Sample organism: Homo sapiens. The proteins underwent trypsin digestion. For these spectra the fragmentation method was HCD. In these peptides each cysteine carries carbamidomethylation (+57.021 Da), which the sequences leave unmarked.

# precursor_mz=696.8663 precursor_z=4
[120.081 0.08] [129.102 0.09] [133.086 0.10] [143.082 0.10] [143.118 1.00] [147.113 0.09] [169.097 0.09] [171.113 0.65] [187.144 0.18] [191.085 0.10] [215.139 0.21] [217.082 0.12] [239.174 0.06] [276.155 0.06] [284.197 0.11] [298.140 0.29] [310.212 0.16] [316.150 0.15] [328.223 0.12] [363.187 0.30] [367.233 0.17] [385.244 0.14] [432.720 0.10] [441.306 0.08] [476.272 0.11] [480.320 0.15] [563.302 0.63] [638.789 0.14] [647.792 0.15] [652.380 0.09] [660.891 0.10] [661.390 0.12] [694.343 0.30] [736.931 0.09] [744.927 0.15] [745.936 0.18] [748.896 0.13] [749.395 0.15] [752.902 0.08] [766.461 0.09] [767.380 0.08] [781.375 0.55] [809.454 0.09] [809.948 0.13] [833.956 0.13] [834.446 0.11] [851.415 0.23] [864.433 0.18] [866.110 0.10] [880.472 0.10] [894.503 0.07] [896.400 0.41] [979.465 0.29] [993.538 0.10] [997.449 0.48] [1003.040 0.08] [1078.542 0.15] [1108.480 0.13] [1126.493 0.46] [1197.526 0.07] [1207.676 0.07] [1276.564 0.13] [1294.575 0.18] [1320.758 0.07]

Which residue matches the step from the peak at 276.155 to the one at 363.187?
The step is 87.032; serine (S) has residue mass 87.032 and matches it.

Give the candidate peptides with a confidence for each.
#1 AVLTILLAHKQSSQPAETDSMSLSEK [99%]

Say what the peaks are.
129.102 y1-H2O | 143.118 a2 | 147.113 y1 | 169.097 internal PA | 171.113 b2 | 187.144 internal LT-CO | 215.139 internal LT | 217.082 internal TD | 276.155 y2 | 284.197 b3 | 298.140 internal PAE | 310.212 internal LTI-H2O | 328.223 internal LTI | 363.187 y3 | 367.233 b4-H2O | 385.244 b4 | 441.306 internal LTIL | 476.272 y4 | 480.320 b5-H2O | 563.302 y5 | 638.789 y12-H2O++ | 647.792 y12++ | 694.343 y6 | 736.931 b14-H2O++ | 745.936 b14++ | 781.375 y7 | 894.503 b17++ | 896.400 y8 | 993.538 b19-H2O++ | 997.449 y9 | 1108.480 y10-H2O | 1126.493 y10 | 1197.526 y11 | 1276.564 y12-H2O | 1294.575 y12